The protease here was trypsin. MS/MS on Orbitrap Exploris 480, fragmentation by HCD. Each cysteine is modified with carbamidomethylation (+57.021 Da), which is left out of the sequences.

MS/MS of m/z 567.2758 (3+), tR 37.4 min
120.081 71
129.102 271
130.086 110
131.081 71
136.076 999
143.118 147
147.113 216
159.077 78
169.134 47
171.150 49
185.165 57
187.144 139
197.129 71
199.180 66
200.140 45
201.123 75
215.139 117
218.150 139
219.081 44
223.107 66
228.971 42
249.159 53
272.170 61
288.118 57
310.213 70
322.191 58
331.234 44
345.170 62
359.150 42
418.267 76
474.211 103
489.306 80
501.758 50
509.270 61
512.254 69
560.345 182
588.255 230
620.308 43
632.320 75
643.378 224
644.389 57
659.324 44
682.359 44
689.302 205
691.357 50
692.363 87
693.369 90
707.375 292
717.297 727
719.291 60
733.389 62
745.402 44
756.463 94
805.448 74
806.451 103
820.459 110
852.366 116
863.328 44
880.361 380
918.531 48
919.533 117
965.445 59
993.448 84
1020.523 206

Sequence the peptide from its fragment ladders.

For the precursor at m/z 567.2758 in charge state 3+, the neutral mass is 1698.806 Da.

From the C-terminus, the y series, with water plus one proton (19.018) as its origin:
y1 147.113: +128.095 = K
y2 218.150: +71.037 = A
y3 331.234: +113.084 = L/I
y4 418.267: +87.033 = S
y5 489.306: +71.039 = A
y6 560.345: +71.039 = A
y7 707.375: +147.030 = M(+15.99)
y8 820.459: +113.084 = L/I
Delta (MH+ - last y): 879.35 = an unread stretch

b ladder (N-terminus first), start = proton (1.007):
b? 345.170: +344.163 = an unread stretch
b? 474.211: +129.041 = E
b? 588.255: +114.044 = N
b? 717.297: +129.042 = E
b? 880.361: +163.064 = Y
b? 993.448: +113.087 = L/I

These steps get as far as (344.163 Da)ENEYLM(+15.99)AASLAK, leaving the gaps open. Each L may be isoleucine.

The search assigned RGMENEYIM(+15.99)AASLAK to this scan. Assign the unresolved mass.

344.163: RGM, 344.163 by calculation
Calculated mass 1698.807 Da; observed 1698.806 Da.

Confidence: 99%
Marked peaks: 136.08 imm Y | 717.30 b6 | 880.36 b7 | 707.38 y7 | 129.10 y1-H2O | 588.26 b5 | 643.38 y7-CH4SO | 147.11 y1 | 689.30 a6 | 560.35 y6 | 218.15 y2 | 852.37 a7 | 820.46 y8 | 130.09 y1-NH3 | 474.21 b4 | 756.46 y8-CH4SO | 993.45 b8 | 489.31 y5 | 159.08 int. AS | 418.27 y4 | 201.12 y2-NH3 | 131.08 int. AS-CO | 345.17 b3 | 965.45 a8 | 200.14 y2-H2O | 219.08 int. M(+15.99)A | 331.23 y3 | 863.33 b7-NH3 | 359.15 b6 2+